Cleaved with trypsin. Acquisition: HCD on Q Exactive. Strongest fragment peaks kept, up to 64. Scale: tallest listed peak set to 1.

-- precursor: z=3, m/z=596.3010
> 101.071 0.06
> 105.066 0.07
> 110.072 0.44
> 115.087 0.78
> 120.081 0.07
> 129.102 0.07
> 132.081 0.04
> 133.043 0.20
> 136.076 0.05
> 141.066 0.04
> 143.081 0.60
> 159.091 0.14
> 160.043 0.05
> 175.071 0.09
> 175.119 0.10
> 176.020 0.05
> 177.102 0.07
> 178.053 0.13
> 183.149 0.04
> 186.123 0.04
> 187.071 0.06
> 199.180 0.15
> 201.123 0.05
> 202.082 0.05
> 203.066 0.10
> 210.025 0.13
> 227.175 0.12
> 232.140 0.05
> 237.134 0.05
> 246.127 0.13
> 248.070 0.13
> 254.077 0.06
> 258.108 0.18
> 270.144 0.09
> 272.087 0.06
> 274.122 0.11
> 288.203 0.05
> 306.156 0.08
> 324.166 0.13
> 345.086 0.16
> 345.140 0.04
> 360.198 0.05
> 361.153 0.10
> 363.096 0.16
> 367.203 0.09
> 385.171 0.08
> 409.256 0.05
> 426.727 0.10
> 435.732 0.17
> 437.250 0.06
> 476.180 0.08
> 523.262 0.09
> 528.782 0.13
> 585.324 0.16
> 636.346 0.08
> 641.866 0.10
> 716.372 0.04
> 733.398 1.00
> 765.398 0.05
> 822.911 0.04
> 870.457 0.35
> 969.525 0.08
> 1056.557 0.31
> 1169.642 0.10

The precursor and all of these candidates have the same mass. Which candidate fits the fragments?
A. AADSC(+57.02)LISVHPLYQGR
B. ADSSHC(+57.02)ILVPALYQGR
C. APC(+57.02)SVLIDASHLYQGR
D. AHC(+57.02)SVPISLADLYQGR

Candidate A: AADSC(+57.02)LISVHPLYQGR.

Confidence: 0.99
Marked peaks: y1 = 175.119; y2 = 232.140; y3 = 360.198; y4 = 523.262; y5 = 636.346; y6 = 733.398; y6^2 = 367.203; y7 = 870.457; y7^2 = 435.732; y8 = 969.525; y9 = 1056.557; y9^2 = 528.782; y10 = 1169.642; y10^2 = 585.324; y11^2 = 641.866; y13^2 = 765.398; y14^2 = 822.911; b2 = 143.081; b3 = 258.108; b4 = 345.140; y6-17 = 716.372; a2 = 115.087; internal DS-28 = 175.071; internal AD = 187.071; internal LI-28 = 199.180; internal IS = 201.123; internal DS = 203.066; internal LI = 227.175; internal VH = 237.134; internal C(+57.02)L-28 = 246.127; internal SC(+57.02) = 248.070; internal C(+57.02)L = 274.122; internal SVH-18 = 306.156; internal SVH = 324.166; internal DSC(+57.02)-18 = 345.086; internal SC(+57.02)L = 361.153; internal DSC(+57.02) = 363.096; internal ISVH = 437.250; internal DSC(+57.02)L = 476.180; imm. Q = 101.071; imm. H = 110.072; imm. C(cam) = 133.043; imm. Y = 136.076